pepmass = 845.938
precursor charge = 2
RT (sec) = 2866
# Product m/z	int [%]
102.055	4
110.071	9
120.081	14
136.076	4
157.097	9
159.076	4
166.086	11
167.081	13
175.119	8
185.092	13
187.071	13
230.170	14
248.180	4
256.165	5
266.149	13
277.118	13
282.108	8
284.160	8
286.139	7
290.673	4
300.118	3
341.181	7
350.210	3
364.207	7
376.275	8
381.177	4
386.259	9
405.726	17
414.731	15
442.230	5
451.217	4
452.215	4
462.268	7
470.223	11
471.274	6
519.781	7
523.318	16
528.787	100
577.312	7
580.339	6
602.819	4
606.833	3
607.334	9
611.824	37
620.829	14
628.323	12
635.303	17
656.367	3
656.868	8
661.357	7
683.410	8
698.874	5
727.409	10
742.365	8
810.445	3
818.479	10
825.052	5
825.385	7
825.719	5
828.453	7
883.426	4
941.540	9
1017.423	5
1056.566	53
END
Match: [TMT6plex]-GVHGFTLDPSVGEF (confidence 0.99)
Modified residues: a TMT 6/10/11-plex tag on the N-terminus
Chemical formula: C75[13C]4H116N17[15N]O23
Bonds covered: 11 of 13
From protein: Fructose-1,6-bisphosphatase class 1 (fbp, A0A6P1ZK35)
Observed mass: 1689.861 Da
Fragment matches: 102.06 [immonium E]; 110.07 [immonium H]; 120.08 [immonium F]; 157.10 [int(VG)]; 159.08 [int(GE-CO)]; 166.09 [y1]; 167.08 [int(PS-H2O)]; 185.09 [int(PS)]; 187.07 [int(GE)]; 230.17 [cleaved tag]; 266.15 [int(PSV-H2O)]; 277.12 [y2-H2O]; 282.11 [int(DPS-H2O)]; 284.16 [int(PSV)]; 286.14 [int(VGE)]; 300.12 [int(DPS)]; 341.18 [int(PSVG)]; 386.26 [b2]; 451.22 [y4]; 462.27 [b7-H2O++]; 470.22 [int(PSVGE)]; 471.27 [b7++]; 519.78 [b8-H2O++]; 523.32 [b3]; 528.79 [b8++]; 577.31 [b9++]; 580.34 [b4]; 611.82 [b10-H2O++]; 620.83 [b10++]; 635.30 [y6]; 661.36 [b11-H2O++]; 698.87 [b12++]; 727.41 [b5]; 810.45 [b6-H2O]; 828.45 [b6]; 941.54 [b7]; 1056.57 [b8]

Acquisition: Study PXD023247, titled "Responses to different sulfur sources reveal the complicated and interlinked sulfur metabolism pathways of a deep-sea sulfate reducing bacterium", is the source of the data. The origin of the sample is Oceanidesulfovibrio marinus. Conditions of this sample: run type: fraction series; strain: CS1; material: cells. Protein cleavage by trypsin. Fragmentation was carried out by HCD, with Q Exactive Plus as the instrument.